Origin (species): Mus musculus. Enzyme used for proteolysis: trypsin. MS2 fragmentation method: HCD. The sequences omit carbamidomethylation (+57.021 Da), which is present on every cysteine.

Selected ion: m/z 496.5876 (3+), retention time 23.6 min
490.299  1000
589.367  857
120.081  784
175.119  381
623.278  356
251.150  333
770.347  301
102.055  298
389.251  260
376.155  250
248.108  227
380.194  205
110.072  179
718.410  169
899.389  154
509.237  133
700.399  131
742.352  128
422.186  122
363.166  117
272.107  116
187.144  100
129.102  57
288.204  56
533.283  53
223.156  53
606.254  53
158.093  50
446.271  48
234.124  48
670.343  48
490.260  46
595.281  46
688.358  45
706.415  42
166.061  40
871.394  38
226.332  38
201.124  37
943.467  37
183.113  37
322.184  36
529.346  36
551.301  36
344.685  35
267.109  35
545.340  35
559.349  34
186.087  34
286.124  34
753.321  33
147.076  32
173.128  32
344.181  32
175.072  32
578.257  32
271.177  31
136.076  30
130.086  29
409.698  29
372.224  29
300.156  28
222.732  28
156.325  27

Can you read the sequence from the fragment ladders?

The precursor at m/z 496.5876 with charge 3+ has a neutral mass of 1486.741 Da.

y-ion ladder, read starting at the C-terminus, from H2O plus a proton (19.018):
y1 175.119: +156.101 = R
y2 288.204: +113.085 = L/I
y3 389.251: +101.047 = T
y4 490.299: +101.048 = T
y5 589.367: +99.068 = V
y6 718.410: +129.043 = E
Intact peptide (MH+) less the final y ion: 769.34 = a gap, left open

With a proton (1.007) as the starting point, the b ladder from the N-terminus reads:
b2 251.150: +250.143 = tentatively H + L/I, order unknown
b3 380.194: +129.044 = E
b4 509.237: +129.043 = E
b5 623.278: +114.041 = N
b6 770.347: +147.069 = F
b7 899.389: +129.042 = E

Partial sequence: {250.143}EENFEVTTLR. L stands for leucine or isoleucine, which have the same mass.

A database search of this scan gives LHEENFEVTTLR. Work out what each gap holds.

250.143 = LH (calculated 250.143)
Whole peptide: calculated 1486.742 Da, measured 1486.741.

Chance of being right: 0.99
Peak assignments:
* 490.30 = y4
* 589.37 = y5
* 120.08 = imm(F)
* 175.12 = y1
* 623.28 = b5
* 251.15 = b2
* 770.35 = b6
* 102.06 = imm(E)
* 389.25 = y3
* 380.19 = b3
* 110.07 = imm(H)
* 718.41 = y6
* 899.39 = b7
* 509.24 = b4
* 700.40 = y6-18
* 742.35 = a6
* 288.20 = y2
* 223.16 = a2
* 606.25 = b5-17
* 158.09 = y1-17
* 490.26 = y8(2+)
* 595.28 = a5
* 871.39 = a7
* 201.12 = int VT
* 183.11 = int VT-18
* 267.11 = int HE
* 753.32 = b6-17
* 173.13 = int VT-28
* 271.18 = y2-17
* 372.22 = y3-17